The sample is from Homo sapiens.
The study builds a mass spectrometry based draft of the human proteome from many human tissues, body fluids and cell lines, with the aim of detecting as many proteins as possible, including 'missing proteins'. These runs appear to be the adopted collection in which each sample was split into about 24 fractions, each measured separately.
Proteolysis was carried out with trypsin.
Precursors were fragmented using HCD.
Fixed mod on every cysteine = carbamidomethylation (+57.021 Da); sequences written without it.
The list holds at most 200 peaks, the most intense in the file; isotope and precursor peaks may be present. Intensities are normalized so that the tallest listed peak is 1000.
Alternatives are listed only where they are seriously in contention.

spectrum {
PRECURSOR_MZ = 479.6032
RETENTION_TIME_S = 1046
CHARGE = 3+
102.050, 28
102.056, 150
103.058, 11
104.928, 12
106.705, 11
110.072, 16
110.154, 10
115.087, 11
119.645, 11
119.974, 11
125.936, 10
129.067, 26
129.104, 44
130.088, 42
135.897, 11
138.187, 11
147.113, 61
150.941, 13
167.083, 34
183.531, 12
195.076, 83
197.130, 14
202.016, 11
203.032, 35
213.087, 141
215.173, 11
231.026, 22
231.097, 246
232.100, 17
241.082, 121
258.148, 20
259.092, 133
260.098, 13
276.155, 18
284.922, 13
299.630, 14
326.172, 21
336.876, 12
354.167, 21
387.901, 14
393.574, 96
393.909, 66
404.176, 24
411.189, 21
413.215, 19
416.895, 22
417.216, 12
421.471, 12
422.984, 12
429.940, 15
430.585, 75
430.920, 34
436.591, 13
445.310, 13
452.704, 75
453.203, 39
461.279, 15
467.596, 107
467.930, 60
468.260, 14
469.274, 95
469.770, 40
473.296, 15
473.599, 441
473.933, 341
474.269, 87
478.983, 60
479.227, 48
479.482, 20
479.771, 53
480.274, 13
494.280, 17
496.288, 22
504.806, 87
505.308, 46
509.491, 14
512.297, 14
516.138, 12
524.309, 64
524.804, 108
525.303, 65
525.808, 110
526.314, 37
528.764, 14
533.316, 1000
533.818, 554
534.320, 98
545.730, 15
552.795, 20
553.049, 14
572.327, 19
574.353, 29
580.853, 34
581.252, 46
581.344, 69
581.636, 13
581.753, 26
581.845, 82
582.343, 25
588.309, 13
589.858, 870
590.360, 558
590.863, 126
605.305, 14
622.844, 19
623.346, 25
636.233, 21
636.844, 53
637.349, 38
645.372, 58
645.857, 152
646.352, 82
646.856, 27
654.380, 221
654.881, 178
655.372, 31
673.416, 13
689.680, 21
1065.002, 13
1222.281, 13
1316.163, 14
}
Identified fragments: 147.11 = y1, 276.16 = y2, 413.22 = y3, 504.81 = y8++, 533.32 = y9++, 589.86 = y10++, 393.57 = y10+++, 654.38 = y11++, 436.59 = y11+++, 259.09 = b2, 129.10 = y1-H2O, 130.09 = y1-NH3, 258.15 = y2-H2O, 496.29 = y8-NH3++, 524.31 = y9-H2O++, 524.80 = y9-NH3++, 580.85 = y10-H2O++, 581.34 = y10-NH3++, 645.37 = y11-H2O++, 241.08 = b2-H2O, 354.17 = b3-H2O, 411.19 = b4-H2O, 572.33 = b10-H2O++, 636.84 = b11-H2O++, 102.06 = a1, 231.10 = a2, 473.60 = precursor-H2O+++, 129.07 = int GA, 110.07 = Imm-H, 103.06 = a1 iso1, 232.10 = a2 iso1, 260.10 = b2 iso1, 393.91 = y10+++ iso1, 473.93 = precursor-H2O+++ iso1, 474.27 = precursor-H2O+++ iso2, 505.31 = y8++ iso1, 525.30 = y9-NH3++ iso1, 533.82 = y9++ iso1, 534.32 = y9++ iso2, 581.85 = y10-NH3++ iso1, 582.34 = y10-NH3++ iso2, 590.36 = y10++ iso1, 590.86 = y10++ iso2, 637.35 = b11-H2O++ iso1, 654.88 = y11++ iso1
Possible sequences:
#1 EELGAVRLRHEK (99%)
Mods: none; Calculated mass: 1435.7896 Da; Error: -1.2 ppm; Source protein: GRIP1-associated protein 1 (GRIPAP1, Q4V328); Protein positions: 449-460; Protein's organism: Homo sapiens; Precursor neutral mass: 1435.788 Da; Order not fixed by the main ion series: A5-R9